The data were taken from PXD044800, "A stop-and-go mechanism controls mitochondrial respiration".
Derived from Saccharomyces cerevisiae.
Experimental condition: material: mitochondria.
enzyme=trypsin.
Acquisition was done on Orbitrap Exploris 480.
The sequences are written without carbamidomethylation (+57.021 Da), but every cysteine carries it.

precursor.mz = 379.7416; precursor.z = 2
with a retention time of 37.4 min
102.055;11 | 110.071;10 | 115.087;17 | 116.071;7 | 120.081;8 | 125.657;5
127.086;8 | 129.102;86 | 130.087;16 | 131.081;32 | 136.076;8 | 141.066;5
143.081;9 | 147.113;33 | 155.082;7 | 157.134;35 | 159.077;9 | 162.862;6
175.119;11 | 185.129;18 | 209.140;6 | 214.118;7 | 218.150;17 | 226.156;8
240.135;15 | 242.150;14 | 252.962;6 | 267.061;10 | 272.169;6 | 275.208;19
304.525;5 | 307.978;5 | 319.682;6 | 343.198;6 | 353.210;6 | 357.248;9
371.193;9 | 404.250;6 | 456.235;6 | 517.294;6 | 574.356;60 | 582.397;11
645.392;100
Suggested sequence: IAGLEKK
Match confidence: 0.99
Other candidates: none
Elemental formula: C34H63N9O10 | Monoisotopic mass: 757.4698 Da | Bond coverage: 6 of 6 | Observed mass: 757.469 Da | Cleavage: one end was not made by the enzyme | Order taken from the database: none
Peaks accounted for: 147.113 (y1); 275.208 (y2); 404.250 (y3); 574.356 (y5); 645.392 (y6); 185.129 (b2); 242.150 (b3); 129.102 (y1-H2O); 130.087 (y1-NH3); 157.134 (a2); 371.193 (internal AGLE); 102.055 (imm. E)